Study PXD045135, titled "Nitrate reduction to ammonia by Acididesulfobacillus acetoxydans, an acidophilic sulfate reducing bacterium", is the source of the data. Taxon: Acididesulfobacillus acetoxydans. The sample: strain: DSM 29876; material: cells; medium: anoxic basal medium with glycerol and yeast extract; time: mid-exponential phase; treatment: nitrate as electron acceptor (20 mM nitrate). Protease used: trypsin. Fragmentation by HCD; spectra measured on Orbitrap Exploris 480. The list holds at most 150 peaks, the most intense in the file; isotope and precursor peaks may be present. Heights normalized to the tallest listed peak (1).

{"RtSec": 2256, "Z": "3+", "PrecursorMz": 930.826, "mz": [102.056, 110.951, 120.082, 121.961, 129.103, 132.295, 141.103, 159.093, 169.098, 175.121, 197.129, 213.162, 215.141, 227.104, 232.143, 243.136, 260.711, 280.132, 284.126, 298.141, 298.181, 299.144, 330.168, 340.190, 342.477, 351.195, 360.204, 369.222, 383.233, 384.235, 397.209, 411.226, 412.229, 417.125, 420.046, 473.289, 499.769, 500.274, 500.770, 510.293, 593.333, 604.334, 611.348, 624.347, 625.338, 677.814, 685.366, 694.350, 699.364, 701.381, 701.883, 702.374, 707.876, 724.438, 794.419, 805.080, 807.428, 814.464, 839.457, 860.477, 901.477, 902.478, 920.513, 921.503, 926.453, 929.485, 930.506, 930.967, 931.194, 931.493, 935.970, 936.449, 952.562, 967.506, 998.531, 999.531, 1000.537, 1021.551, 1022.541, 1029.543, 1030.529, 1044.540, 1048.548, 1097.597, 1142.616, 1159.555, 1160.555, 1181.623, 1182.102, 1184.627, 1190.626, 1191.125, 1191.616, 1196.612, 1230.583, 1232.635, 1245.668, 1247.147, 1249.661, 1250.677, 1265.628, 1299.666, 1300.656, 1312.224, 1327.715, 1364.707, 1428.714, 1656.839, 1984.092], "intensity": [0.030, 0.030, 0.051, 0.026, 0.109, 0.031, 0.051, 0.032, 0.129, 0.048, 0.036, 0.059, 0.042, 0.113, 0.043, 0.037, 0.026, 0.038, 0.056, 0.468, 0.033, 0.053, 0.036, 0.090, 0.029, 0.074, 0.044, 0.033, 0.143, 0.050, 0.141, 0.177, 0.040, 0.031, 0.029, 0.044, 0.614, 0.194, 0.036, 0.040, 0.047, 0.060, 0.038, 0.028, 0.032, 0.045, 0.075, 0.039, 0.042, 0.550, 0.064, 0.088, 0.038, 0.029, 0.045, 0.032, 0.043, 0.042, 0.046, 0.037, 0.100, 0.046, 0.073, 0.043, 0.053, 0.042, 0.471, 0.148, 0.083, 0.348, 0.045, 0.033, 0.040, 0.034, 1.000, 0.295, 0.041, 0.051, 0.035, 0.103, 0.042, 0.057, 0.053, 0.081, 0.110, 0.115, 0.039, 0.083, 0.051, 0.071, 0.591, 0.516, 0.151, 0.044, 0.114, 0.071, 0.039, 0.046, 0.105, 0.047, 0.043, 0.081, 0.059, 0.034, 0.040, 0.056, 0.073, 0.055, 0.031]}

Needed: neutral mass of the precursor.
2789.456 Da, the result of (m/z minus 1.00728) times 3.

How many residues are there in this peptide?
26 residues long.

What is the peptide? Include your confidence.
- APEIPADIITLDLEDSVPPAEKETAR, probability 99%

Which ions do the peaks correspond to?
{"998.531": "y9+", "499.769": "y9++", "1190.626": "y22++", "1191.125": "y22++ 13C", "298.141": "b3+", "999.531": "y9+ 13C", "500.274": "y9++ 13C", "411.226": "b4+", "383.233": "a4+", "397.209": "internal-IPAD", "169.098": "b2+", "227.104": "internal-PE", "1249.661": "b12+", "901.477": "y8+", "340.190": "internal-PEI", "1181.623": "y22-H2O++", "1097.597": "y10+", "1299.666": "y12+", "1428.714": "y13+", "920.513": "b9+", "1184.627": "y11+", "604.334": "y5+", "284.126": "internal-PAD", "1656.839": "y15+", "299.144": "b3+ 13C", "1021.551": "b10+", "141.103": "a2+", "1182.102": "y22-NH3++", "384.235": "a4+ 13C", "175.121": "y1+", "1247.147": "y23++", "902.478": "y8+ 13C", "935.970": "y17++", "807.428": "b8+", "215.141": "internal-IT", "1000.537": "y9+ 13C2", "412.229": "b4+ 13C", "510.293": "internal-PADII", "694.350": "b7+", "280.132": "b3-H2O+", "243.136": "internal-EI", "197.129": "internal-VP", "330.168": "internal-TLD", "102.056": "imm. E"}
Likely also present: AKIEGWGSTVIGQSFADDDIPMIQGR [z=3] - y2+ 232.143, y4+ 473.289, b6+ 685.366, y6+ 701.381, y7+ 814.464, y8+ 929.485, b10+ 1029.543, y11+ 1230.583